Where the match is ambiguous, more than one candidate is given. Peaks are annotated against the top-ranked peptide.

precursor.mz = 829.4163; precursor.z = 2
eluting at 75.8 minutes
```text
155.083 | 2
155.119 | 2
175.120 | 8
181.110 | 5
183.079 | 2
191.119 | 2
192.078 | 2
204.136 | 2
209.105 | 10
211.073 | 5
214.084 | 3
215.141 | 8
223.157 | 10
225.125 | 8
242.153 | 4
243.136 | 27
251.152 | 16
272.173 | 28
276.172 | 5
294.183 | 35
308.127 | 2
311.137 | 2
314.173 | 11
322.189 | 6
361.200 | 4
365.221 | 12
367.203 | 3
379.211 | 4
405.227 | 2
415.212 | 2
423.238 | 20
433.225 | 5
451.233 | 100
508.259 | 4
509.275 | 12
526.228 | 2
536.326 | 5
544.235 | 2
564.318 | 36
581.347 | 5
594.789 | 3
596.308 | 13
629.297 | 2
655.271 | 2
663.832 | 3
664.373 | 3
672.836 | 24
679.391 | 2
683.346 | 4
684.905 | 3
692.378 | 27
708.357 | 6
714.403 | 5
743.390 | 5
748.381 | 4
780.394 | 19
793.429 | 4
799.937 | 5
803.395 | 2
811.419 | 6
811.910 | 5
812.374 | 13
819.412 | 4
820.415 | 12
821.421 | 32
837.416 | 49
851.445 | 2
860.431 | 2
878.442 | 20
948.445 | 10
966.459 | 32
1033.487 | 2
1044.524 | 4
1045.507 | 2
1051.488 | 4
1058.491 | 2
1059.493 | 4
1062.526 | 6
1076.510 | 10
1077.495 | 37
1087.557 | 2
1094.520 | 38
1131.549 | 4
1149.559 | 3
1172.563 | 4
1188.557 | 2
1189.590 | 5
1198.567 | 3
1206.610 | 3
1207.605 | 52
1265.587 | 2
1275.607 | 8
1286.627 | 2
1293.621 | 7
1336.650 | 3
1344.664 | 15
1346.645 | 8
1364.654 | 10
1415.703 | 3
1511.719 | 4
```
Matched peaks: y2 +FK 294.18, y3 +A 365.22, y5 +GS 509.28, y6 +S 596.31, y7 +S 683.35, y8 +P 780.39, y9 +G 837.42, y10 +E 966.46, y11 +Q 1094.52, y12 +L 1207.61, y13 +H 1344.66, y13++ 672.84, y14 +A 1415.70, y14++ 708.36, b2 +(fo)-TL 243.14, b3 +A 314.17, b4 +H 451.23, b5 +L 564.32, b6 +Q 692.38, b7 +E 821.42, b8 +G 878.44, b10 +PS 1062.53, b11 +S 1149.56, b13 +GS 1293.62, b14 +A 1364.65, b15 +F 1511.72, y2-H2O 276.17, y9-H2O 819.41, y10-H2O 948.45, y11-H2O 1076.51, y11-NH3 1077.50, y12-H2O 1189.59, y13-H2O++ 663.83, b2-H2O 225.13, b4-H2O 433.23, b8-H2O 860.43, b10-H2O 1044.52, b10-NH3 1045.51, b11-H2O 1131.55, b12-H2O++ 594.79, b13-H2O 1275.61, b14-H2O 1346.65, a2 215.14, a4 423.24, a5 536.33, a7 793.43, a14 1336.65, precursor-H2O++ 820.42, internal-GP 155.08, internal-AH-CO 181.11, internal-AH 209.11, internal-HL-CO 223.16, internal-LQ 242.15, internal-HL 251.15, internal-LAH 322.19, internal-HLQ 379.21, internal-HLQE 508.26
Putative peptide: (fo)-TLAHLQEGPSSGSAFK (0.50); else T(fo)LAHLQEGPSSGSAFK (0.35)
Precursor neutral mass: 1656.818 Da

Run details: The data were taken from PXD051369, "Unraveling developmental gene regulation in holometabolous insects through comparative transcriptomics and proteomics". Biological source: Bombyx mori. The enzyme used for digestion was trypsin. The instrument in this experiment was Orbitrap Exploris 480; ions were fragmented by HCD.